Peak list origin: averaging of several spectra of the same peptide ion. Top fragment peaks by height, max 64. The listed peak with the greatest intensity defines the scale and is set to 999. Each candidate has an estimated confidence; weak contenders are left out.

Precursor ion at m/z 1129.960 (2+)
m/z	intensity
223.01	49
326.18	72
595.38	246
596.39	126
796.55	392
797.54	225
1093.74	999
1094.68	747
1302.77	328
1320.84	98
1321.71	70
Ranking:
1) NS[Phospho]S[Phospho]FGSTS[Phospho]SAPSLSNLPPIR (very low)
2) NS[Phospho]SFGS[Phospho]TS[Phospho]SAPSLSNLPPIR (very low)
3) NS[Phospho]S[Phospho]FGSTSS[Phospho]APSLSNLPPIR (very low)
4) NSS[Phospho]FGS[Phospho]TS[Phospho]SAPSLSNLPPIR (very low)
What each peak is for the leading candidate: 595.38: y5, 796.55: y7 +SN, 1093.74: y10 +PSL, 1320.84: y13-H3PO4, 596.39: y5 13C, 797.54: y7 13C, 1094.68: y10 13C, 1321.71: y13-H3PO4 13C

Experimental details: Sample origin: Zea mays. The spectra were recorded with HCD fragmentation. Fragment m/z values are accurate only to about 0.5.